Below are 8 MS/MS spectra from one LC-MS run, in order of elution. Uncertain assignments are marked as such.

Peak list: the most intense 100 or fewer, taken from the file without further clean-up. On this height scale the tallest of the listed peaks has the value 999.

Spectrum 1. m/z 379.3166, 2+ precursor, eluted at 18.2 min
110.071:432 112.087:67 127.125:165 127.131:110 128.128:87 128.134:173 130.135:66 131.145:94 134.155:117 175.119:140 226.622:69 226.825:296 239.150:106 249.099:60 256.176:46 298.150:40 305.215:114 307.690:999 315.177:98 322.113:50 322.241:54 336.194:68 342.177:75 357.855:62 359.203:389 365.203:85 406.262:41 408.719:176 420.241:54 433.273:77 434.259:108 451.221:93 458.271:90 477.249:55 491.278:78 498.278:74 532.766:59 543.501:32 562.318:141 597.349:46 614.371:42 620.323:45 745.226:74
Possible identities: no confident match
Precursor neutral mass: 756.619 Da

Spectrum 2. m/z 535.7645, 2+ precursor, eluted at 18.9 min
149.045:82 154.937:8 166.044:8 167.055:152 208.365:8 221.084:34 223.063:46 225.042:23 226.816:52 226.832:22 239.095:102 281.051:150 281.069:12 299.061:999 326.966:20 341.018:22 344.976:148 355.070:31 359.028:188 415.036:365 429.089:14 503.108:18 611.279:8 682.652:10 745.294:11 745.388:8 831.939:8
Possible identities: unassigned
Precursor neutral mass: 1069.514 Da

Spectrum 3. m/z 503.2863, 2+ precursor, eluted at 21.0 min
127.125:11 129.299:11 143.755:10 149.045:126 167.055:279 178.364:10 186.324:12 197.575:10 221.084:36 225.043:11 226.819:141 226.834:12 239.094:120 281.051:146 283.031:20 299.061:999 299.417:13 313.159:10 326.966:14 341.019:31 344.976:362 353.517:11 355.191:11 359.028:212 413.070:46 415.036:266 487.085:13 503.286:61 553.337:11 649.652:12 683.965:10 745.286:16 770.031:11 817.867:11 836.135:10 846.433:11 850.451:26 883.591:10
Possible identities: no reliable match
Precursor neutral mass: 1004.558 Da

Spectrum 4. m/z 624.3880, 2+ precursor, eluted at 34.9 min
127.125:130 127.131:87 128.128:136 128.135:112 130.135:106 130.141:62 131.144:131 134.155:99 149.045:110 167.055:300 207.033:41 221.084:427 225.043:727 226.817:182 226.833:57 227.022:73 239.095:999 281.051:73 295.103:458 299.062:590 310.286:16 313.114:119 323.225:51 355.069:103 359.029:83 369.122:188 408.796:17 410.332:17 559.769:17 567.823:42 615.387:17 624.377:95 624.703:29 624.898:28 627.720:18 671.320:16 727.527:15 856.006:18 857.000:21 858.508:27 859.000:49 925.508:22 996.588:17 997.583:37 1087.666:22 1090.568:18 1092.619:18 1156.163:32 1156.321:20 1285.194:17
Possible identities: none found
Precursor neutral mass: 1246.761 Da

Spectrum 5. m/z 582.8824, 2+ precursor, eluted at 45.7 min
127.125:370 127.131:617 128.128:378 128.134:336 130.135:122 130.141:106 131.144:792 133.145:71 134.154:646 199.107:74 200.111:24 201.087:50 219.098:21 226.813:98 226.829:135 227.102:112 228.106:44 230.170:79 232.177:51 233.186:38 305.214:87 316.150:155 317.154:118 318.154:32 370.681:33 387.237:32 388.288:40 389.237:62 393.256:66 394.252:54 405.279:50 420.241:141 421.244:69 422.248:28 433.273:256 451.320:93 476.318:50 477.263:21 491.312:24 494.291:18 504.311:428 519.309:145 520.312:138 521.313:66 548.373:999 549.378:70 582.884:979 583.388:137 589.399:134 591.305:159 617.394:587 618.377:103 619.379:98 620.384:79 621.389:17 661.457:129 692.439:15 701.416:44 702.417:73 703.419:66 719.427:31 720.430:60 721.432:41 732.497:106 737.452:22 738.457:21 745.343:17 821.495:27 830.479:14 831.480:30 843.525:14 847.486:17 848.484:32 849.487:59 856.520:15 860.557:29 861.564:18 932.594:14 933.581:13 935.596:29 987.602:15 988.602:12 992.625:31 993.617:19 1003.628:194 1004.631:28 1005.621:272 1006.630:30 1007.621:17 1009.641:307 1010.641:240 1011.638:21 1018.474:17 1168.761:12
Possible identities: no peptide assigned
Precursor neutral mass: 1163.750 Da

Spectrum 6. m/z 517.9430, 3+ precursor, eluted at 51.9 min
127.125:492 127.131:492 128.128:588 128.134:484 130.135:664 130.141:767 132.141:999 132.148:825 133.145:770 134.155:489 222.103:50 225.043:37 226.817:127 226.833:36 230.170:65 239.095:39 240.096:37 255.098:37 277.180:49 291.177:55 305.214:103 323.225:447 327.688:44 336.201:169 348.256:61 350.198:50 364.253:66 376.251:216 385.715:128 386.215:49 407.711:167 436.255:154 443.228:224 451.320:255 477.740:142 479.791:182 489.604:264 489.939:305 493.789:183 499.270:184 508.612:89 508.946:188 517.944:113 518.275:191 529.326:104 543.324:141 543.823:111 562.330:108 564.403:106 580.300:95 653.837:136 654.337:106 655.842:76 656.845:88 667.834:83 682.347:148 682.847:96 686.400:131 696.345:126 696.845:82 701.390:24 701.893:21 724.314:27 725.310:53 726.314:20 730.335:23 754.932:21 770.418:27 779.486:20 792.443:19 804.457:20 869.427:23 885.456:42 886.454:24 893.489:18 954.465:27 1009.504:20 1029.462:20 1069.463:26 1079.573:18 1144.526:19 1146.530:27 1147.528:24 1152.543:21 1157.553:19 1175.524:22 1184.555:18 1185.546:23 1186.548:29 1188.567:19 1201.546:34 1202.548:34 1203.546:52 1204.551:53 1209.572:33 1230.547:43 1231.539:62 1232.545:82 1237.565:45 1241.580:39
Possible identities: none found
Precursor neutral mass: 1550.807 Da

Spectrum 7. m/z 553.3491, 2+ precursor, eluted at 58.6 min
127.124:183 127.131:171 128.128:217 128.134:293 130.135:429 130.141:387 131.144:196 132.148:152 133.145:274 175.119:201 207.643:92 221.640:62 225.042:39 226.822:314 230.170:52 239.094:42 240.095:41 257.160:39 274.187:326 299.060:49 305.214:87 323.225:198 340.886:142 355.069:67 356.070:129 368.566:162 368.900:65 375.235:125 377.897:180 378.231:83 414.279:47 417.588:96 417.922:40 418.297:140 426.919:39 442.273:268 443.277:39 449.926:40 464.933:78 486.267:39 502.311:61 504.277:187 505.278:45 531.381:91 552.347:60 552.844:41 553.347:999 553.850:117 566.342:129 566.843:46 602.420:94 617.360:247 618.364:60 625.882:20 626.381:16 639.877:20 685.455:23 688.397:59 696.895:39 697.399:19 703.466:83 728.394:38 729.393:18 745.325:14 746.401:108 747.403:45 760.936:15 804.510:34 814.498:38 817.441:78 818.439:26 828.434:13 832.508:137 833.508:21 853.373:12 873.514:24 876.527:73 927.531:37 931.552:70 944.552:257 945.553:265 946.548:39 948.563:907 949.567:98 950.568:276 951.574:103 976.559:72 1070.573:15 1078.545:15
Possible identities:
1. (+304.21)-LLATEVR (85%)
Chemical formula: C43[13C]7H89N11[15N]2O14
Precursor mass error: +0.8 ppm
Share of listed intensity explained: 46%
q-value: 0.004
Precursor neutral mass: 1104.684 Da
Fragment assignments: y(1) 175.119, y(2) 274.187, y(4) 504.277, y(6) 688.397, b(1) 418.297, b(2) 531.381, b(3) 602.420, b(4) 703.466, b(5) 832.508, y(2)-17 257.160, y(4)-18 486.267, b(4)-18 685.455, b(5)-18 814.498, a(5) 804.510, parent(2+) 553.347, whole tag 305.214, reporter ion 127.124, reporter ion 127.131, reporter ion 128.128, reporter ion 128.134, reporter ion 130.135, reporter ion 130.141, reporter ion 131.144, reporter ion 132.148, reporter ion 133.145, y(4) 13C 505.278, parent(2+) 13C 553.850, b(5) 13C 833.508

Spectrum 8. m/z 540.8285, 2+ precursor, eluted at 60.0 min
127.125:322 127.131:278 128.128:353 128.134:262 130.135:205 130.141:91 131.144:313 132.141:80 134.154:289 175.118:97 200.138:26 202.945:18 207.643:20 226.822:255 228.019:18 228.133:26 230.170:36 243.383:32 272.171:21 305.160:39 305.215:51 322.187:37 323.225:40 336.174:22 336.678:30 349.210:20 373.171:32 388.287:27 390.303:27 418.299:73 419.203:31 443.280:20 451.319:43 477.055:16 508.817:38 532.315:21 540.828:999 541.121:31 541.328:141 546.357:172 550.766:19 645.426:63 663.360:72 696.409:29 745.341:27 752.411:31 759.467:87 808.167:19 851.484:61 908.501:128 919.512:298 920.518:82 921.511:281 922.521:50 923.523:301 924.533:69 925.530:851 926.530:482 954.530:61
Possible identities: no peptide assigned
Precursor neutral mass: 1079.642 Da

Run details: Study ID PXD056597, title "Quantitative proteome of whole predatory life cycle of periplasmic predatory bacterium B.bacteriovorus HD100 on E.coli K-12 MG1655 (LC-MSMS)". organism=Bdellovibrio bacteriovorus HD100. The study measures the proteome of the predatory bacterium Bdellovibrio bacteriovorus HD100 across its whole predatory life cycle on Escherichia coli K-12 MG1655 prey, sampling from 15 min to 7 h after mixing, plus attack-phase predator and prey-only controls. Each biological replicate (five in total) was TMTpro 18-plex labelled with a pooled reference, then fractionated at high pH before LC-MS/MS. Recorded for this sample: strain: HD100 and K-12 MG1655; material: cell pellet; genotype: wild type; medium: Ca/HEPES buffer. Enzyme: trypsin. Measured on Orbitrap Fusion Lumos.